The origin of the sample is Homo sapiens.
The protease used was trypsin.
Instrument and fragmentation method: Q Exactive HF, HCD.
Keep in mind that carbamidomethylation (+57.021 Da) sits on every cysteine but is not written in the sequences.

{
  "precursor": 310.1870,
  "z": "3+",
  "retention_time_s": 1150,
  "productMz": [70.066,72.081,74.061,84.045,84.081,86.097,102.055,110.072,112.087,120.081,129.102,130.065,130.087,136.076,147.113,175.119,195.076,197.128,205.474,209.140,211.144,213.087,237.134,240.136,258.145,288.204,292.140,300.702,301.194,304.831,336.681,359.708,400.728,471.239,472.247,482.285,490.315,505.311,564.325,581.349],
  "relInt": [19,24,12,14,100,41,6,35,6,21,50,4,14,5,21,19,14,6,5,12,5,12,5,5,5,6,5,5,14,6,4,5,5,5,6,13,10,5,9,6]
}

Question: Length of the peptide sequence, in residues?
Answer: 8 residues.

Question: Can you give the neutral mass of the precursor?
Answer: 927.539 Da, found by subtracting 1.00728 from the m/z and multiplying the difference by 3.

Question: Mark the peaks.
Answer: 72.081 (immonium V), 74.061 (y1(2+)), 84.081 (immonium K-NH3), 110.072 (immonium H), 112.087 (immonium R-NH3), 120.081 (immonium F), 129.102 (y1-H2O), 130.087 (y1-NH3), 147.113 (y1), 240.136 (b5(2+)), 400.728 (y7(2+)), 564.325 (y5)

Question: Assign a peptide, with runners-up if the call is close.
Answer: {"KHVGGFRK": "good, 95%"}